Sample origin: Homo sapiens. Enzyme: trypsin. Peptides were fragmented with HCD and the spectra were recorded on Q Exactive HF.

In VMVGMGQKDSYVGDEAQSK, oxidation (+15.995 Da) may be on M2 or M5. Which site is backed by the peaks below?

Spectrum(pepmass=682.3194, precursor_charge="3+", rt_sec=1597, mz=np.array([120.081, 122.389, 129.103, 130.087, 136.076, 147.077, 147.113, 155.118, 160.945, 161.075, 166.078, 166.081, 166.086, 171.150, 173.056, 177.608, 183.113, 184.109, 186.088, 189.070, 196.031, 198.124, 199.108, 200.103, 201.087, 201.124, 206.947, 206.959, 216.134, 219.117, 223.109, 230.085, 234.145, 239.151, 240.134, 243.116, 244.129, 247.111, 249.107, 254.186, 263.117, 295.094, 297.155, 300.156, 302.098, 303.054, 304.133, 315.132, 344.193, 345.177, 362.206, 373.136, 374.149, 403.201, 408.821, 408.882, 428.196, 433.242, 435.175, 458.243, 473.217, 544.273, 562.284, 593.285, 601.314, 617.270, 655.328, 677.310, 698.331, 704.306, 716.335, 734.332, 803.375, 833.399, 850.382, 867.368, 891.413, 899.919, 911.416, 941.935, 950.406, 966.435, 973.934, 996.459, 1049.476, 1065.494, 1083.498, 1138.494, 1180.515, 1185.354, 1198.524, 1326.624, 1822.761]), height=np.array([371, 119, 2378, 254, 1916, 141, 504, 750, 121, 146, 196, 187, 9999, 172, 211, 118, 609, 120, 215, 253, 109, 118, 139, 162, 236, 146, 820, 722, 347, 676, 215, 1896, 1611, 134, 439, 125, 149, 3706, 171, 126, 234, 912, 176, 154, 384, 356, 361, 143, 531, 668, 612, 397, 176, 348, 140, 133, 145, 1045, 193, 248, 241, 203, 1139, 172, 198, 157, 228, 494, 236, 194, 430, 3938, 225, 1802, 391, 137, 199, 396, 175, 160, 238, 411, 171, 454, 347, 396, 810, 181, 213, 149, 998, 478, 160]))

site: M2 | peptide: VM[+15.9949]VGMGQKDSYVGDEAQSK. The evidence from b(2) at 247.111, y(16) 2+ at 850.382 and y(17) 2+ at 899.919 fits M2 and not M5.

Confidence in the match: firm
Explained peaks: 129.103 y(1)-H2O | 130.087 y(1)-NH3 | 136.076 imm. Y | 147.113 y(1) | 161.075 GM-CO internal | 173.056 GD internal | 183.113 b(2)-CH4SO | 186.088 GQ internal | 189.070 GM internal | 200.103 AQ internal | 201.087 EA internal | 216.134 y(2)-H2O | 219.117 a(2) | 234.145 y(2) | 244.129 KD internal | 247.111 b(2) | 302.098 GDE internal | 304.133 M[+15.9949]VG internal | 344.193 y(3)-H2O | 345.177 y(3)-NH3 | 362.206 y(3) | 373.136 GDEA internal | 374.149 GMGQ internal | 403.201 b(4) | 433.242 y(4) | 435.175 M[+15.9949]VGM internal | 473.217 b(9)-NH3 2+ | 544.273 y(5)-H2O | 562.284 y(5) | 655.328 b(7)-CH4SO | 677.310 y(6) | 734.332 y(7) | 833.399 y(8) | 850.382 y(16) 2+ | 891.413 y(17)-NH3 2+ | 899.919 y(17) 2+ | 996.459 y(9) | 1049.476 b(10) | 1065.494 y(10)-H2O | 1083.498 y(10) | 1180.515 y(11)-H2O | 1198.524 y(11) | 1326.624 y(12)